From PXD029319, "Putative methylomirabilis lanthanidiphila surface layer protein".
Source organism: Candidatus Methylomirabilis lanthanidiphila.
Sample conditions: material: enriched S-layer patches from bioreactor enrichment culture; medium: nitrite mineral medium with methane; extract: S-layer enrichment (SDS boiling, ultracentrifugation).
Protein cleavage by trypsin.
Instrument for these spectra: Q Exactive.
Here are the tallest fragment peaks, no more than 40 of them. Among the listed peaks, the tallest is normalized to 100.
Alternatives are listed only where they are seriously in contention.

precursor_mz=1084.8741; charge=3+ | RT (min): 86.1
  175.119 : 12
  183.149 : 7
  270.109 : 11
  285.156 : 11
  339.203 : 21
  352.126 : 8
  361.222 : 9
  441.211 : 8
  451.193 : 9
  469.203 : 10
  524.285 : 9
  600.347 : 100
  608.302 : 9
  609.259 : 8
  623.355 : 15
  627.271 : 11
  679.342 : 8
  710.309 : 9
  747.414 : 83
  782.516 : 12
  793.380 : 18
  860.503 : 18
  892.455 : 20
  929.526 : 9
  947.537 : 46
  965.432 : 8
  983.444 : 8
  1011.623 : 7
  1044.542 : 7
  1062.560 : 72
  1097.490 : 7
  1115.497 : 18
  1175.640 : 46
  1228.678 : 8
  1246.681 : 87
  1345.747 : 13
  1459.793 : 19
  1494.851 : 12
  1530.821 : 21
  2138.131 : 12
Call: S[Dehydrated]ADGGVSATTTANPGDPLQANVAIDSLFPAASVR, probability 0.20 or SAD[Dehydrated]GGVSATTTANPGDPLQANVAIDSLFPAASVR, probability 0.20
Observed mass: 3251.600 Da
Peak identities for the first candidate:
  175.119 y1 +R
  361.222 y3 +SV
  600.347 y6 +PAA
  747.414 y7 +F
  860.503 y8 +L
  947.537 y9 +S
  1062.560 y10 +D
  1175.640 y11 +I
  1246.681 y12 +A
  1345.747 y13 +V
  1459.793 y14 +N
  1530.821 y15 +A
  2138.131 y21
  469.203 b6
  627.271 b8 +SA
  1115.497 b13
  929.526 y9-H2O
  1044.542 y10-H2O
  1228.678 y12-H2O
  352.126 b5-H2O
  451.193 b6-H2O
  609.259 b8-H2O
  710.309 b9-H2O
  983.444 b12-H2O
  1097.490 b13-H2O
  441.211 a6
  270.109 internal-PGD
  285.156 internal-ANV
  339.203 internal-PLQ
  524.285 internal-PLQAN
  608.302 internal-PGDPLQ
  623.355 internal-PLQANV